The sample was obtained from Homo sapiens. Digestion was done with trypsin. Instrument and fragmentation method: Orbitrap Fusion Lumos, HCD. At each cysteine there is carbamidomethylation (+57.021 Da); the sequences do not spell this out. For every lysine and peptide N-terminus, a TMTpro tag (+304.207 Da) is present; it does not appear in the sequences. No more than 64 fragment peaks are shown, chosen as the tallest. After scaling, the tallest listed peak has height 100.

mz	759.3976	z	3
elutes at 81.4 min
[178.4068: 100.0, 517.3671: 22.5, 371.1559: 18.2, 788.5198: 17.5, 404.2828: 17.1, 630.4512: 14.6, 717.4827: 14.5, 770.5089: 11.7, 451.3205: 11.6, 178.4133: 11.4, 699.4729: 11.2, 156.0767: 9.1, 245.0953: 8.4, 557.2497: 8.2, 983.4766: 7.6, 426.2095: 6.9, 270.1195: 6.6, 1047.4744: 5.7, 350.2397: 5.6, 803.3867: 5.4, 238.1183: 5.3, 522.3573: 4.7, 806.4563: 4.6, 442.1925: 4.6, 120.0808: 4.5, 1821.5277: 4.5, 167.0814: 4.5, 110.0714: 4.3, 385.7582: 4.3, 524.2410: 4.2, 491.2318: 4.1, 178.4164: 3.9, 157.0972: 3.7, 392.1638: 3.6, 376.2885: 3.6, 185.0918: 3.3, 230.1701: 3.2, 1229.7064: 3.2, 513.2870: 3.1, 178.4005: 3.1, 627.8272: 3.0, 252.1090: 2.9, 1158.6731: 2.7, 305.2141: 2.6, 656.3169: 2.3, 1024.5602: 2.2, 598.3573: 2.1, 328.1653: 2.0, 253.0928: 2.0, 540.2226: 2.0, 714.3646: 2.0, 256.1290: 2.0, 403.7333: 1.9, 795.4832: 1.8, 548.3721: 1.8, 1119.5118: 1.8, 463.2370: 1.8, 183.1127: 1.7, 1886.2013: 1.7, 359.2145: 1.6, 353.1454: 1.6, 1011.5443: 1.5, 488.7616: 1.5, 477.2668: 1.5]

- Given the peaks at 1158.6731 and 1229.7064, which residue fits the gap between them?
  Gap of 71.0333 observed, consistent with residue mass 71.0371 for alanine (A).

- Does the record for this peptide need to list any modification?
  Reportable modification: yes; oxidation on M12.

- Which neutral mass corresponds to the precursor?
  It is 2275.171 Da, since (m/z − 1.00728) × 3 gives that value.

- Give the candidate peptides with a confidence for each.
  * VIISAPSADAPM(ox)FVMGVNH	0.95

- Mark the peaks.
  y1 = 156.0767, y2 = 270.1195, y4 = 426.2095, y5 = 557.2497, y6 = 656.3169, y7 = 803.3867, y9 = 1047.4744, y9²⁺ = 524.2410, b1 = 404.2828, b2 = 517.3671, b3 = 630.4512, b4 = 717.4827, b5 = 788.5198, b9 = 1158.6731, b10 = 1229.7064, y2-H2O = 252.1090, y2-NH3 = 253.0928, y5-NH3 = 540.2226, y9-CH4SO = 983.4766, b4-H2O = 699.4729, b5-H2O = 770.5089, a1 = 376.2885, internal GV = 157.0972, internal PS-H2O = 167.0814, internal PS = 185.0918, internal SAP-H2O = 238.1183, internal PM(ox) = 245.0953, internal SAP = 256.1290, internal PSAD = 371.1559, internal PM(ox)F = 392.1638, internal PSADA = 442.1925, internal PM(ox)FV = 491.2318, imm H = 110.0714, imm F = 120.0808, whole tag = 305.2141